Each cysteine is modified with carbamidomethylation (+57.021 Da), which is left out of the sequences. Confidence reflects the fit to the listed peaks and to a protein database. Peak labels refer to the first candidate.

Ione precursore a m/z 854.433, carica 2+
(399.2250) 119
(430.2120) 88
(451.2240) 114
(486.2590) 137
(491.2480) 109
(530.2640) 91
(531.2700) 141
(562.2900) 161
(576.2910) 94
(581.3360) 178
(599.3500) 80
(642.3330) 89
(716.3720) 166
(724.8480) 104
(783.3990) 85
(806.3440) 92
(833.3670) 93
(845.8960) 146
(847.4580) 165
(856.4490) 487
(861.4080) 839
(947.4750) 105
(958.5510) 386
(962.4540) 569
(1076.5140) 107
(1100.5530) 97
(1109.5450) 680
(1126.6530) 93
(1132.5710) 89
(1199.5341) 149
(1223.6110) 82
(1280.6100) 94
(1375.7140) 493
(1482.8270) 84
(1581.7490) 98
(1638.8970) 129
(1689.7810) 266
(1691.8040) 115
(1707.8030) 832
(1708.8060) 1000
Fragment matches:
b4 399.23
b5 486.26
b6-H2O 581.34
b6 599.35
b8 847.46
y8 861.41
y9 962.45
Likeliest peptide: GIDLSLFTPSTNNSNK (confidence 90%)
Modifications: none; Calculated mass: 1706.8475 Da; Share of listed intensity explained: 23%; Protein: Protein involved in gliding motility RemC (SAMN05444388_103199, A0A1M5KSX6); Residues: 154-169

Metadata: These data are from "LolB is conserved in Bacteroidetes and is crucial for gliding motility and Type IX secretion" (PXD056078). The analysed material came from Flavobacterium johnsoniae. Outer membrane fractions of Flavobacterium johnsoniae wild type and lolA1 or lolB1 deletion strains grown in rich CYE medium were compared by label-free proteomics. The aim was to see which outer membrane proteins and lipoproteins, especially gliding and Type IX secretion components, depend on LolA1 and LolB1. Proteolysis was carried out with trypsin. The measurements were made on timsTOF Pro.